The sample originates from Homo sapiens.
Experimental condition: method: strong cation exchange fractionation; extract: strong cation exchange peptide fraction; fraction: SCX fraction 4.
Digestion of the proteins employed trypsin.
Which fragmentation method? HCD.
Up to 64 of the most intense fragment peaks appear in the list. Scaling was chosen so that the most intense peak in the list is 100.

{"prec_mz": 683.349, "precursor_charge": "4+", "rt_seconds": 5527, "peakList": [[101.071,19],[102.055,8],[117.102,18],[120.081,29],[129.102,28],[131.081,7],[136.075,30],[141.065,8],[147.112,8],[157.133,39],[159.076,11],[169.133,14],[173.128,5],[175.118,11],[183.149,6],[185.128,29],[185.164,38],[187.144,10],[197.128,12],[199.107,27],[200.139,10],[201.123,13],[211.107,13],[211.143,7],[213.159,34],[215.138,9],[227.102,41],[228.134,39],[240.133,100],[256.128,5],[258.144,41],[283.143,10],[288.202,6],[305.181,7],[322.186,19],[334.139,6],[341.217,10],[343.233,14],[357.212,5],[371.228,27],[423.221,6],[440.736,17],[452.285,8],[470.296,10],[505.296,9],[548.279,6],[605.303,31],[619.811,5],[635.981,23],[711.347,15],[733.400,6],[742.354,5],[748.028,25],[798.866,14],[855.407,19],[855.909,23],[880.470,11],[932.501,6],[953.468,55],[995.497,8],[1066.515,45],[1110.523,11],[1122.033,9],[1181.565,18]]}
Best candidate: GTVIVQPEPVLNEDKDDFKGPEFR with an M+1 precursor
Match confidence: strong
Alternatives: none found
Molecular formula: C122H189N31O40
Calculated mass: 2728.3708 Da
Cleavages seen: 17 of 23
Protein: Transcriptional regulator ATRX (ATRX, P46100)
Species: Homo sapiens
Observed mass: 2729.367 Da (M+1 peak)
Stretches of unproven order: G1-T2, P7-E8, P9-V10, N12-D14, P21-E22
Peak identities:
imm(Q)	101.071
imm(E)	102.055
imm(F)	120.081
a_2+	131.081
b_2-H2O+	141.065
b_2+	159.076
int PV-CO	169.133
int TV-CO	173.128
y_1+	175.118
int VI-CO	185.164
int PV	197.128
int PE-CO	199.107
int VQ-CO	200.139
int TV	201.123
int VI	213.159
int PE	227.102
int VQ	228.134
b_3-H2O+	240.133
b_3+	258.144
y_2+	322.186
int IVQ	341.217
a_4+	343.233
b_4+	371.228
int PEPV	423.221
y_7++	440.736
b_5-H2O+	452.285
b_5+	470.296
y_4+	548.279
y_5+	605.303
y_10++	619.811
y_16+++	635.981
y_18+++	711.347
y_6+	733.400
y_13++	798.866
y_14++	855.407
y_14++ M+1	855.909
y_7+	880.470
y_16++	953.468
y_8+	995.497
y_18++	1066.515
y_9+	1110.523
y_19-NH3++	1122.033